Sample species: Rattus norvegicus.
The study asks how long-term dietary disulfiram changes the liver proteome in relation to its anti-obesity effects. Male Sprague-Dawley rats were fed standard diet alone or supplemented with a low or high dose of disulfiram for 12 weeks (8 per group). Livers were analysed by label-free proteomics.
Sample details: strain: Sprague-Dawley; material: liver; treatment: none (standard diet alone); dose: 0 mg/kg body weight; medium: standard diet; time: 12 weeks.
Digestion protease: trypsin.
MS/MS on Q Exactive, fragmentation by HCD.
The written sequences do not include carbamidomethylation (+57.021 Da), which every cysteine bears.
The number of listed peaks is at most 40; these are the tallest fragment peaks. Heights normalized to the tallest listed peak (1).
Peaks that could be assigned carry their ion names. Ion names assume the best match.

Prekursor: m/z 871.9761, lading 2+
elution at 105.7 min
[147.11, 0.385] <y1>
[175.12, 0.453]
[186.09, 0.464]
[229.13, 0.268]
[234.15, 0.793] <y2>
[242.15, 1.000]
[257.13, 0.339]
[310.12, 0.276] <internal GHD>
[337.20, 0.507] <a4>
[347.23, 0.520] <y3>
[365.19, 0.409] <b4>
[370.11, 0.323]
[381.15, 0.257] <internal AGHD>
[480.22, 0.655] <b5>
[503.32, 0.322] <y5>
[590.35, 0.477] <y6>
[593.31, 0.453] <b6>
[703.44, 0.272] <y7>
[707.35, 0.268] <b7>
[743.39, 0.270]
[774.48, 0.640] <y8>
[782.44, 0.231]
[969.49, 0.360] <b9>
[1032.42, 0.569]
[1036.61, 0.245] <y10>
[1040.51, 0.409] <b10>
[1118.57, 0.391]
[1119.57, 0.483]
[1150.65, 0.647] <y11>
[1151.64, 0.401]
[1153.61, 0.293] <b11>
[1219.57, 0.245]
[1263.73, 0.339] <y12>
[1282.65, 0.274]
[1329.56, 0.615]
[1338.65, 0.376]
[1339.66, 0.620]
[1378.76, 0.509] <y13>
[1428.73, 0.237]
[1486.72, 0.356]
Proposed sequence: VAGHDINYVALSGVLSK (secure)
Molecular formula: C78H127N21O24; Theoretical neutral mass: 1741.9363 Da; Mass error: +0.8 ppm; Cleavages seen: 11 of 16; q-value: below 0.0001; Species: Rattus norvegicus; Observed mass: 1741.938 Da; Stretches of unproven order: V1-H4, Y8-V9, G13-V14